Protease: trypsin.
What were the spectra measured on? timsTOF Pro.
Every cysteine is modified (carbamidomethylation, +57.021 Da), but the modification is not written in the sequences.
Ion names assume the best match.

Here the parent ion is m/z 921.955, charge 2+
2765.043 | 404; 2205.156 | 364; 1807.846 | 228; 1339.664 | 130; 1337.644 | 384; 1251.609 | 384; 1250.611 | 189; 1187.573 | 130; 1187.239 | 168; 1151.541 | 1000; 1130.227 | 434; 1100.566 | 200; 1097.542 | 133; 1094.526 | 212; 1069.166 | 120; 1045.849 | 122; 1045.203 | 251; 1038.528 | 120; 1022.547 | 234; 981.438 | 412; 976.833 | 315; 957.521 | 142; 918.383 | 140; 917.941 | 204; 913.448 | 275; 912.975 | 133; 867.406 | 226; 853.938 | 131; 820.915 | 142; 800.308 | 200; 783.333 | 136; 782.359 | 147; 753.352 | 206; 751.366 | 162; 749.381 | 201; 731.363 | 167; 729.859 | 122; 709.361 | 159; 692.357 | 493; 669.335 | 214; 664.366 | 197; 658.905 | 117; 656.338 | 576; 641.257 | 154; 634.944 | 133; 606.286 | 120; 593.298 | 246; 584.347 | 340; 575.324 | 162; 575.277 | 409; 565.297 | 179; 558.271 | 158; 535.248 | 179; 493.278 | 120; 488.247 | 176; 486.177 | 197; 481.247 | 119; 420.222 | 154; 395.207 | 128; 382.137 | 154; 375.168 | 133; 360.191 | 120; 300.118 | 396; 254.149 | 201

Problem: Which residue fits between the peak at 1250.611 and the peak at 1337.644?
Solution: The residue matching the gap of 87.033 is serine (S), residue mass 87.032.

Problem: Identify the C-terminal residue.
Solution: K, that is, lysine.

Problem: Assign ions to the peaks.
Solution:
420.22 → y3
488.25 → b5-H2O
535.25 → y4
565.30 → a6
575.28 → b6-H2O
593.30 → b6
606.29 → y5
664.37 → a7
692.36 → b7
731.36 → b8-H2O
749.38 → b8
753.35 → y6
867.41 → y7
913.45 → parent-NH3^2
981.44 → y8
1094.53 → y9
1151.54 → y10
1250.61 → y11
1337.64 → y12

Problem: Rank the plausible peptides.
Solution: AGLTYSVGINNFADWSK
Assignment confidence: 0.99

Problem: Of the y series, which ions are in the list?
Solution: y3, y4, y5, y6, y7, y8, y9, y10, y11 and y12.

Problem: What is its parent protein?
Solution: Uncharacterized protein LOC113119332 (LOC113119332, A0A6P6RH36, Carassius auratus), residues 281 to 297 (other genes whose proteins hold it: 3).